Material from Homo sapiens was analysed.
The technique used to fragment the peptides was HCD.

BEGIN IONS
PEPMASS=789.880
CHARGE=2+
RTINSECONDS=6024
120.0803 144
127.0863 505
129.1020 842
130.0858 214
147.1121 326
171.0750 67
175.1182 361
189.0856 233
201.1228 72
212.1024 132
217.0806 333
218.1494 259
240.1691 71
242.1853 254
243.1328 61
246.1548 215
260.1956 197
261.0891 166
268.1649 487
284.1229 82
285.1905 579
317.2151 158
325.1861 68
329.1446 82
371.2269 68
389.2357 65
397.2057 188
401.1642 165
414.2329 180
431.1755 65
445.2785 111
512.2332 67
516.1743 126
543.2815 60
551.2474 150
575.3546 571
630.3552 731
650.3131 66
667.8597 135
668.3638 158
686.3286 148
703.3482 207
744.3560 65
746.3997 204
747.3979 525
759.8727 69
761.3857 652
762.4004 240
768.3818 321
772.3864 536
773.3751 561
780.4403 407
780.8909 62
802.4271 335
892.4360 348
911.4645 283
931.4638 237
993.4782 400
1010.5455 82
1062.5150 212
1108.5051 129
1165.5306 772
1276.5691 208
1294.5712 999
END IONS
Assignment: [+43.0058]-LKEGDTMMGQQVAK
Probability correct: 98%
Theoretical neutral mass: 1577.7542 Da
Bonds covered: 11 of 13
Taxon: Homo sapiens
Neutral mass: 1577.745 Da
Stretches of unproven order: L1-K2, G9-Q10
Peak identities: {"129.1020": "a1", "130.0858": "y1-17", "147.1121": "y1", "189.0856": "internal DT-28", "201.1228": "y2-17", "217.0806": "internal DT", "218.1494": "y2", "268.1649": "b2-17", "285.1905": "b2", "317.2151": "y3", "397.2057": "b3-17", "414.2329": "b3", "445.2785": "y4", "630.3552": "y6", "761.3857": "y7", "892.4360": "y8", "993.4782": "y9", "1108.5051": "y10", "1165.5306": "y11", "1276.5691": "y12-18", "1294.5712": "y12"}